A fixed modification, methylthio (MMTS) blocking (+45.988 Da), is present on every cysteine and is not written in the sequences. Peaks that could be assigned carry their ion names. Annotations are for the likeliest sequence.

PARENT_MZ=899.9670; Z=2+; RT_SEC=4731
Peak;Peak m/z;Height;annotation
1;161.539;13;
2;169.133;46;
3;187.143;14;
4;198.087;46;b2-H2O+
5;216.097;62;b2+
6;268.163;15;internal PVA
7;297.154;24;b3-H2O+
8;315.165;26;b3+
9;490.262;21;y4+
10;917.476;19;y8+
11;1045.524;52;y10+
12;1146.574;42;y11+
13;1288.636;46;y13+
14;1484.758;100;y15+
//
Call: NTVPVAATGAVNDVTNQK
Confidence: 90%
Other contenders: n/a
PTMs: none | Molecular formula: C75H127N23O28 | Theoretical neutral mass: 1797.9221 Da | Precursor mass error: -1.5 ppm | From protein: Myosin-3 (MYO3, P36006) | Protein positions: 1185-1202 | Observed mass: 1797.919 Da

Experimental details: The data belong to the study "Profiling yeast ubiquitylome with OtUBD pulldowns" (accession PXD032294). Source organism: Saccharomyces cerevisiae. Sample conditions: material: whole cell lysate, affinity pulldown eluate; medium: YPD; time: mid-exponential phase. Protein cleavage by trypsin. The mass spectrometer used for acquisition was Q Exactive.